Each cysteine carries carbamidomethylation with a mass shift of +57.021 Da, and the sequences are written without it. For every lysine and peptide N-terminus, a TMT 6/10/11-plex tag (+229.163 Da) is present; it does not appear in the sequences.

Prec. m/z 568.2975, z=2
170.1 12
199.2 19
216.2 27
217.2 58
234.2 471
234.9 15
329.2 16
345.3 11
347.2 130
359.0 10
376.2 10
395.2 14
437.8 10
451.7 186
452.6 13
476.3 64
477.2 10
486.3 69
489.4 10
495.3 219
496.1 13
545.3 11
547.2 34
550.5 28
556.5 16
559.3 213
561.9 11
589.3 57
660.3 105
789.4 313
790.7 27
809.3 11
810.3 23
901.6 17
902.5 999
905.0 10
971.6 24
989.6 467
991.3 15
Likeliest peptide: DMLAEISQ
Est. probability: 99%
Chemical formula: C45[13C]4H83N10[15N]O17S
Calculated mass: 1134.5794 Da
Intensity explained: 77%
From protein: 60S ribosomal protein L12-A (PAPYR_9600, A0ABQ8UAS1)
Residues: 150-157
Measured neutral mass: 1134.580 Da
Peptide ends: one end was not made by the enzyme
Order not fixed by the main ion series: D1-L3, A4-E5
Peaks accounted for:
170.1 12 ?
199.2 19 ?
216.2 27 y2-H2O
217.2 58 y2-NH3
234.2 471 y2
234.9 15 ?
329.2 16 ?
345.3 11 ?
347.2 130 y3
359.0 10 ?
376.2 10 ?
395.2 14 ?
437.8 10 ?
451.7 186 ?
452.6 13 ?
476.3 64 ?
477.2 10 ?
486.3 69 ?
489.4 10 ?
495.3 219 ?
496.1 13 ?
545.3 11 ?
547.2 34 y5
550.5 28 ?
556.5 16 ?
559.3 213 parent-H2O^2
561.9 11 ?
589.3 57 b3
660.3 105 y6 or b4
789.4 313 b5
790.7 27 ?
809.3 11 ?
810.3 23 ?
901.6 17 ?
902.5 999 b6
905.0 10 ?
971.6 24 b7-H2O
989.6 467 b7
991.3 15 ?

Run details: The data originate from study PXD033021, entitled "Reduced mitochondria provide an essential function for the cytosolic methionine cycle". Origin (species): Paratrimastix pyriformis. Recorded for this sample: material: cells; tmt channels: differential centrifugation subcellular fractions (LOPIT). For digestion, trypsin was used. Instrument used: Orbitrap Fusion. Fragmentation used: CID. Fragments were measured at unit resolution, so match them within 0.5 m/z.